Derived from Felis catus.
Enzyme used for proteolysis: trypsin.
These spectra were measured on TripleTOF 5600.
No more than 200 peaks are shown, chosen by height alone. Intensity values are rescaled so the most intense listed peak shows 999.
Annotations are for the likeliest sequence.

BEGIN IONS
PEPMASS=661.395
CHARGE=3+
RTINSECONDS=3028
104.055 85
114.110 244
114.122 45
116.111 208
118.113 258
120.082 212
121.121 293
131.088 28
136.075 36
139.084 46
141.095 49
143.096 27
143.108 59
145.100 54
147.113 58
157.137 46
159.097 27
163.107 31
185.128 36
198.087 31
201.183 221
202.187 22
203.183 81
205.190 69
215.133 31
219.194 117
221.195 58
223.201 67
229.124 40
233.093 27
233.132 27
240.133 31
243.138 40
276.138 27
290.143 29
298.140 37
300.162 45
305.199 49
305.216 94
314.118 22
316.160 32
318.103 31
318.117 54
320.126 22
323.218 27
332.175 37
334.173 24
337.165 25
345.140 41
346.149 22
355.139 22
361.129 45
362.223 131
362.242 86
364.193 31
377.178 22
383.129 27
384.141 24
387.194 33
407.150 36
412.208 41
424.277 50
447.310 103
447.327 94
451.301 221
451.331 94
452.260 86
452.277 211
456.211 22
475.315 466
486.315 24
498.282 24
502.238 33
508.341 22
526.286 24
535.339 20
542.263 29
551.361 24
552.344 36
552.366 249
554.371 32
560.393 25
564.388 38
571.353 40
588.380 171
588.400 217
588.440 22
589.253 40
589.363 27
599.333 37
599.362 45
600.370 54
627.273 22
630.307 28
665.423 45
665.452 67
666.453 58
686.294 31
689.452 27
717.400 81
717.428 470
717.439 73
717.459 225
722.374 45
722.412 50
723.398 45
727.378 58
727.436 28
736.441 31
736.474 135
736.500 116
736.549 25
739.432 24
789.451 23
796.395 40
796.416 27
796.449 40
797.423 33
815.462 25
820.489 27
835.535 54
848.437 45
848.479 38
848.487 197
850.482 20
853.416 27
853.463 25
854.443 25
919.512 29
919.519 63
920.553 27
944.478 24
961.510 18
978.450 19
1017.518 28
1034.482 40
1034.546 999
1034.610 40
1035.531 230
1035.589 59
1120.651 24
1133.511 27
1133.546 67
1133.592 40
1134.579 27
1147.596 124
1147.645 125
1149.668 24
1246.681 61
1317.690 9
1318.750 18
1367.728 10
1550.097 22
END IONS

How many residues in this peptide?
The peptide has 13 residues.

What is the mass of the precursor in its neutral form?
The value is 1981.163 Da, the product of (m/z − 1.00728) and 3.

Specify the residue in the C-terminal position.
K, that is, lysine.

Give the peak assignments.
552.37 y2 +TK(itraq8); 665.45 y3 +I; 736.47 y4 +A; 475.32 b2 +(itraq8)-GI; 588.40 b3 +I; 717.44 b4 +E; 848.49 b5 +M; 919.52 b6 +A; 1034.55 b7 +D; 1147.65 b8 +L; 1246.68 b9 +V; 535.34 y2-NH3; 447.33 a2; 689.45 a4; 820.49 a5; 104.06 Imm-M; 114.11 reporter ion; 114.12 reporter ion; 116.11 reporter ion; 118.11 reporter ion; 121.12 reporter ion; 666.45 y3 isotope

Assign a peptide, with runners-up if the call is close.
(itraq8)-GIIEMADLVAITK(itraq8), probability 99%

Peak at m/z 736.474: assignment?
Peak m/z 736.474 -> y4: the last 4 residues (AITK), charge 1+.

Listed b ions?
b2, b3, b4, b5, b6, b7, b8 and b9.

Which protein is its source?
Metabolism of cobalamin associated A (MMAA, A0ABI7ZM88), residues 337 to 349.

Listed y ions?
y2, y3 and y4.